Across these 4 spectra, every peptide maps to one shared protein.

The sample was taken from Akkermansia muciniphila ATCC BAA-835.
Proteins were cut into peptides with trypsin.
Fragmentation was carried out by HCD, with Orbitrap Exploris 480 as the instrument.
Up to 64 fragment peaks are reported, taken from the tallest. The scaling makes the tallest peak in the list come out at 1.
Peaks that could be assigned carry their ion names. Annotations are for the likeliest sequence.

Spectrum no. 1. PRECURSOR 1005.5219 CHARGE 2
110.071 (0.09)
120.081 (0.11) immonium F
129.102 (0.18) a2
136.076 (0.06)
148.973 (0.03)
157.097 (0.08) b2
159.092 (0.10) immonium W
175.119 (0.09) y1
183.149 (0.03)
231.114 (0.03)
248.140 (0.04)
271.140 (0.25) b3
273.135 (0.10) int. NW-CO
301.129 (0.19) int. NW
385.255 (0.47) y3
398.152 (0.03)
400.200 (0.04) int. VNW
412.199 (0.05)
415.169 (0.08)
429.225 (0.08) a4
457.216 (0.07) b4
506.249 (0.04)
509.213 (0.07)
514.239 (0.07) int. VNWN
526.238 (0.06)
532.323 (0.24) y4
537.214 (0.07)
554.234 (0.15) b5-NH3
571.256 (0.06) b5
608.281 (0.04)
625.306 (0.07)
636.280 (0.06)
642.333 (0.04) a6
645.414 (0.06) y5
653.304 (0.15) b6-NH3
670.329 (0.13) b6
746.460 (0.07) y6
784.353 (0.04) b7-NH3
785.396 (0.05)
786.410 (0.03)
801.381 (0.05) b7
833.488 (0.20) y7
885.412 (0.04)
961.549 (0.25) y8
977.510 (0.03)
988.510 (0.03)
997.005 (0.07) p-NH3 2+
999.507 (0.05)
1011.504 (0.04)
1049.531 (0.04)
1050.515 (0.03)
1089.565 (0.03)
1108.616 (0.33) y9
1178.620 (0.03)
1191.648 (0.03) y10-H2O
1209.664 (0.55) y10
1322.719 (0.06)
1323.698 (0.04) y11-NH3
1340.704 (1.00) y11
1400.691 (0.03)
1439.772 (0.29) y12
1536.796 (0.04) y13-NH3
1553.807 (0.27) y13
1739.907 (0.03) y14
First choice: GVNWNVMTFQSTLFPLR, probability 0.99

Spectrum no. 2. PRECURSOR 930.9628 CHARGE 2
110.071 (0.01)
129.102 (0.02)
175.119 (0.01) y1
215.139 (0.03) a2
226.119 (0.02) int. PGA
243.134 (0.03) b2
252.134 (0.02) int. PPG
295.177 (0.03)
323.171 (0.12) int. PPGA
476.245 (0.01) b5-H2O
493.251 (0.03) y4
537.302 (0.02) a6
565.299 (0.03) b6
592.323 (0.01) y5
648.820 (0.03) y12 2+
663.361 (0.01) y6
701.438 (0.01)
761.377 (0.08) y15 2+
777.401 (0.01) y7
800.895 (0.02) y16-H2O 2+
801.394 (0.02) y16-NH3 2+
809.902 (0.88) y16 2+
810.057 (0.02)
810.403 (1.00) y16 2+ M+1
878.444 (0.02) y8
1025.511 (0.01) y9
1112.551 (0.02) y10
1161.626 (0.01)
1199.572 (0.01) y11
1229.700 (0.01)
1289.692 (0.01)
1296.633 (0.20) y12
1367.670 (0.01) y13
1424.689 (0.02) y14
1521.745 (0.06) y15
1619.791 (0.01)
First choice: ELPPGAPSSFTNAVGNFR, probability 0.99

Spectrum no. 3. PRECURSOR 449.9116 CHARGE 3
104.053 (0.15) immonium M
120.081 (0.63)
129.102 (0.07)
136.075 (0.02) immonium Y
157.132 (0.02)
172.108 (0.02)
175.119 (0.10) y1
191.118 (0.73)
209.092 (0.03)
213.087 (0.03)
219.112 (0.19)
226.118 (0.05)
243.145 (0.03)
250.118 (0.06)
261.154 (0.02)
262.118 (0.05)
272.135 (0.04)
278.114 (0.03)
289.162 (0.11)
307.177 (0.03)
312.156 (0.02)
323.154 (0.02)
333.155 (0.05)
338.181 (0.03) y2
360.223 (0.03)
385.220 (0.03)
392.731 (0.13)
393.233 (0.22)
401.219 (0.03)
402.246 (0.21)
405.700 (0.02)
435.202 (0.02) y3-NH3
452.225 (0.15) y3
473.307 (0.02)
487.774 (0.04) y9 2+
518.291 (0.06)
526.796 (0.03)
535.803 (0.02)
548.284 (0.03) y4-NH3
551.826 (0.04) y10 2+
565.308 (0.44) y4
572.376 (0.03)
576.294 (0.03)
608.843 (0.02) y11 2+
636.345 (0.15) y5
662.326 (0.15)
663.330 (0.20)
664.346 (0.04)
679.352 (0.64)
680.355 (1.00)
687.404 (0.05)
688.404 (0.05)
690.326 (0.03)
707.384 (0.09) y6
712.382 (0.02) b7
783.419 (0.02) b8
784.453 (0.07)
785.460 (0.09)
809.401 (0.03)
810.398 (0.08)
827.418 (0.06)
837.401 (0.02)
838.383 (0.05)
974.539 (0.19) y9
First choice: MNKPGLAALNYR, probability 0.99
Probably co-isolated: IPDVIVGGK, 2+, precursor 449.27. Ions: 261.154 is y3 | 360.223 is y4 | 473.307 is y5 | 572.376 is y6 | 687.404 is y7 | 784.453 is y8

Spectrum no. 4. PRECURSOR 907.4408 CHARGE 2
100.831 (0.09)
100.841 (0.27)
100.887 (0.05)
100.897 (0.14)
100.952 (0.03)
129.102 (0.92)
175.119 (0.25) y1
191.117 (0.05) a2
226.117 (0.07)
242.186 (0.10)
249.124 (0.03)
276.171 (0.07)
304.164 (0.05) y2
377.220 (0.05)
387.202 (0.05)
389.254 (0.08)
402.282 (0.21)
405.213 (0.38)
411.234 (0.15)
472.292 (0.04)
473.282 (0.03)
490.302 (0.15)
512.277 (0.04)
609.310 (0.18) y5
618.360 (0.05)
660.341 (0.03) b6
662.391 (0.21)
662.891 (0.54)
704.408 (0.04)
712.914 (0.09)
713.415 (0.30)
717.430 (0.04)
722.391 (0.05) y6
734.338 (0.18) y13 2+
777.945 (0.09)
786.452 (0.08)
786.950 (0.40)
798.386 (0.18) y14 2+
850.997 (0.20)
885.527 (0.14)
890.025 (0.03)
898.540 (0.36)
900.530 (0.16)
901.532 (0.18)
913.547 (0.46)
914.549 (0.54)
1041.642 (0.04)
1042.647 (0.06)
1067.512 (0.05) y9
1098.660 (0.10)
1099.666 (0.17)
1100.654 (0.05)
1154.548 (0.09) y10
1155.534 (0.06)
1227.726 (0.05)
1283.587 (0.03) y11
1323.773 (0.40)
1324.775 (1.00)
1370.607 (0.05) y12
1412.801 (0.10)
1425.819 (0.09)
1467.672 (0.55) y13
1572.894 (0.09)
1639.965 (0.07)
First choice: AFKPSESSEELPHAER, probability 0.99
Probably co-isolated: IKFTPQGKPVVTDVKR, 2+, precursor 907.04. Ions: 242.186 is b2 | 389.254 is b3 | 402.282 is y3 | 490.302 is b4 | 618.360 is y5 | 717.430 is y6 | 900.530 is b8 | 913.547 is y8 | 1041.642 is y9 | 1098.660 is y10 | 1323.773 is y12

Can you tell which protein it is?
TPR repeat-containing protein (Amuc_1776, B2UMN8).

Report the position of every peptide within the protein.
GVNWNVMTFQSTLFPLR (208-224), ELPPGAPSSFTNAVGNFR (270-287), AFKPSESSEELPHAER (528-543), MNKPGLAALNYR (628-639).

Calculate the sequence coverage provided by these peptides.
The sequence coverage is 63 of 804 residues, equal to 8%.